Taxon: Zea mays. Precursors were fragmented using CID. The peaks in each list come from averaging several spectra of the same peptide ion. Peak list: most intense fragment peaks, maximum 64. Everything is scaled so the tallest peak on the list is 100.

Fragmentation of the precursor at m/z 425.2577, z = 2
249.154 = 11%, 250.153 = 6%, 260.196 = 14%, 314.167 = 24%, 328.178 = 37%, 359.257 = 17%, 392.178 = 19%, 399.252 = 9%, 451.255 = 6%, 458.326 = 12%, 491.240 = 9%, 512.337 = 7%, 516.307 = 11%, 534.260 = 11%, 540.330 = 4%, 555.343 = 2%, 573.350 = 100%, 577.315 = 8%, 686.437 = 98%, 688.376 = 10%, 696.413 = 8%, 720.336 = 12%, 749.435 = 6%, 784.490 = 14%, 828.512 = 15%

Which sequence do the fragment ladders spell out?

Converting the precursor at m/z 425.2577 (2+) to neutral mass gives 848.501 Da.

y series, C-terminal residue first, counted from water plus a proton (19.018):
y2 260.196: +241.178 = maybe K + L/I; order not shown
y3 359.257: +99.061 = V
y4 458.326: +99.069 = V
y5 573.350: +115.024 = D
y6 686.437: +113.087 = L/I
Last y -> MH+ (whole peptide): 163.07 = Y

Series: b; read from: N-terminus; start: a proton (1.007):
b ion 392.178: +391.171 = a gap (residues unknown)
b ion 491.240: +99.062 = V
The gap from the last b ion to the whole peptide (MH+, less water) is 340.26, which corresponds to a gap (residues unknown)

From these steps alone: YLDVV<241.178>. L stands for leucine or isoleucine, which have the same mass.

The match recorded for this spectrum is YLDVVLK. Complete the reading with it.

LK accounts for the 241.178 gap (calc. 241.179).
Its calculated mass is 848.501 Da, and the precursor gives 848.501.

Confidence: confident, 99%
Fragment annotation: a_2 at 249.154, y_2 at 260.196, int DVV at 314.167, int LDV at 328.178, y_3 at 359.257, b_3 at 392.178, y_4 at 458.326, b_4 at 491.240, y_5-H2O at 555.343, y_5 at 573.350, y_6 at 686.437